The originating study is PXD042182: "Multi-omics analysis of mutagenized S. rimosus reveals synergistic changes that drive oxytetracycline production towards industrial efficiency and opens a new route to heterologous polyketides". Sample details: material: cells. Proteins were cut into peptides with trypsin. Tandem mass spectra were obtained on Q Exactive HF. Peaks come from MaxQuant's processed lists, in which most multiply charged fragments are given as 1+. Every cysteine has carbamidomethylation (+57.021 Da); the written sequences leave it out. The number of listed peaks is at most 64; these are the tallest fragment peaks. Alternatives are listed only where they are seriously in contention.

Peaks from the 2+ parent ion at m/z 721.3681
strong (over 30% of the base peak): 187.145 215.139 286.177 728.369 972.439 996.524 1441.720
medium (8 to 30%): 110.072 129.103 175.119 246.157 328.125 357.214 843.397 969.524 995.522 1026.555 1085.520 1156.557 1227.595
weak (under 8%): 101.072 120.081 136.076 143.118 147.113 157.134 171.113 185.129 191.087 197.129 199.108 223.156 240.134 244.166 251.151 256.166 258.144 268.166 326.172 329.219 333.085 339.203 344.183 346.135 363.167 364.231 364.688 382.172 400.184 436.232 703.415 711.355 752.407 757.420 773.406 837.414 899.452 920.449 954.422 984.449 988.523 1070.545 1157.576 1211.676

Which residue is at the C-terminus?
Arginine, i.e. R.

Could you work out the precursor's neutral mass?
(m/z − 1.00728) × 2 = 1440.722 Da.

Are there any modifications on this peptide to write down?
No, nothing to report.

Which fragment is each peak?
mz,ion
175.119,y(1)
246.157,y(2)
728.369,y(7)
364.688,y(7)²⁺
843.397,y(8)
972.439,y(9)
1085.520,y(10)
1156.557,y(11)
1227.595,y(12)
215.139,b(2)
286.177,b(3)
357.214,b(4)
954.422,y(9)-H2O
197.129,b(2)-H2O
268.166,b(3)-H2O
339.203,b(4)-H2O
187.145,a(2)
329.219,a(4)
157.134,LA-CO internal
185.129,LA internal
240.134,PAA internal
256.166,LAA internal
101.072,immonium Q

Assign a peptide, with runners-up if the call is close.
1. TLAAIEDPAAQDAR 99%

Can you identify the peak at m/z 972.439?
m/z 972.439, ion y(9), the last 9 residues (EDPAAQDAR), charge 1+.

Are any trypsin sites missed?
Count: 0.

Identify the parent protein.
Propionyl-CoA carboxylase beta chain 5 (accD2, A0ABY3Z0A5), residues 455 to 468.